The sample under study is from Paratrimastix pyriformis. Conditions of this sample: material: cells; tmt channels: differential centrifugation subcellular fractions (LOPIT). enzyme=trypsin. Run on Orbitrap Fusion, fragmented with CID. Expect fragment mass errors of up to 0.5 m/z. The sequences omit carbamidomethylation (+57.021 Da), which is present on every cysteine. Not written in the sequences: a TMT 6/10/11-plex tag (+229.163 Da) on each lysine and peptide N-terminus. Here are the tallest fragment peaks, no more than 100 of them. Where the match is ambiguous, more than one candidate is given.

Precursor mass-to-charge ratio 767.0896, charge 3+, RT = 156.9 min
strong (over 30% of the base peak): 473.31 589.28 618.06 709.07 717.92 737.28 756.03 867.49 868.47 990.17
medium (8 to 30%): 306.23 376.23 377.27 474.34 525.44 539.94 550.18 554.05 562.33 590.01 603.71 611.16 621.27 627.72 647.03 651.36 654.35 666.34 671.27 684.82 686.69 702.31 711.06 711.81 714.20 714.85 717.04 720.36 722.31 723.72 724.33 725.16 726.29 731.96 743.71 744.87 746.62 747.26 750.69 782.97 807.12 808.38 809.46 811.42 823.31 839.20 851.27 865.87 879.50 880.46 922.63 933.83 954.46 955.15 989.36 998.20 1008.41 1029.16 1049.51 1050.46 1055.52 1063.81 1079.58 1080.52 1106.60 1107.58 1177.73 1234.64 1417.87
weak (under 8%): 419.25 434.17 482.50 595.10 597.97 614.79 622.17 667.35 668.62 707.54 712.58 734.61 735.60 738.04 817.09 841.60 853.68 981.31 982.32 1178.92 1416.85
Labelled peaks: 306.23: y2, 419.25: y3, 539.94: b10 2+, 550.18: y4, 589.28: b11 2+, 611.16: y11 2+, 618.06: b12 2+, 621.27: y5, 666.34: b13 2+, 668.62: y13 2+, 671.27: b5, 717.04: y14 2+, 720.36: y6, 867.49: b7, 868.47: b7 13C, 1177.73: b11, 1178.92: b11 13C, 1234.64: b12
Top hit: AGVITPVPGGVGPM[Oxidation]TVAMLMR, 90%
Formula: C98[13C]4H176N25[15N]O27S3 | Theoretical neutral mass: 2298.2465 Da | Explained intensity: 23% | Protein match: Bifunctional protein FolD 2 (PAPYR_3253, A0ABQ8USU7) | Species: Paratrimastix pyriformis | Observed mass: 2298.247 Da